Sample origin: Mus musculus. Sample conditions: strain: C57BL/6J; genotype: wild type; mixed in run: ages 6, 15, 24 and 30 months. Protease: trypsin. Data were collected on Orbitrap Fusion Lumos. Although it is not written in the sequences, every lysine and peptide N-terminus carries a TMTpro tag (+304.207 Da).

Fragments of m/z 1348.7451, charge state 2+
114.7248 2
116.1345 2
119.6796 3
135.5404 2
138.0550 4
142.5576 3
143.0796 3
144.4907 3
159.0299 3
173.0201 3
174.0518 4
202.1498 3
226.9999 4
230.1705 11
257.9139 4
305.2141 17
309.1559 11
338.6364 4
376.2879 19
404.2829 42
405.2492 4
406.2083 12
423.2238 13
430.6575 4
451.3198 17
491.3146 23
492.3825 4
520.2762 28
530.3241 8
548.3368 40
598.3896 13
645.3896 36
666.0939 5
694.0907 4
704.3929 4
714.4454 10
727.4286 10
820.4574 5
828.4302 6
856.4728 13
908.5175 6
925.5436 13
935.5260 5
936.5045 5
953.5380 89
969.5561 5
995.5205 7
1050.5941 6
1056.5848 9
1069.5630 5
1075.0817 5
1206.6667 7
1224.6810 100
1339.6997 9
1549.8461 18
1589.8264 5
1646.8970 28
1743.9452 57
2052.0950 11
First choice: VSGPPPNPPPIDPASLEEFK (confident)
Calculated mass: 2695.4718 Da; Matched intensity: 85%; Protein: Plasmalemma vesicle-associated protein (Plvap, Q91VC4); Location: 399-418; Neutral mass: 2695.476 Da
Ion assignments: 1224.6810 -> y8, 953.5380 -> b7, 1743.9452 -> y13, 404.2829 -> b1, 548.3368 -> b3, 645.3896 -> b4, 520.2762 -> int. PPPID, 1646.8970 -> y12, 491.3146 -> b2, 376.2879 -> a1, 1549.8461 -> y11, 451.3198 -> y1, 305.2141 -> cleaved tag, 598.3896 -> y2, 423.2238 -> int. PPID, 856.4728 -> y4, 925.5436 -> a7, 406.2083 -> int. PPPN, 309.1559 -> int. PPN, 2052.0950 -> y16, 727.4286 -> y3, 1339.6997 -> y9, 1056.5848 -> y6, 530.3241 -> b3-H2O, 1206.6667 -> y8-H2O, 1050.5941 -> b8, 969.5561 -> y5, 935.5260 -> b7-H2O, 936.5045 -> b7-NH3, 1075.0817 -> y17++, 405.2492 -> int. PPPI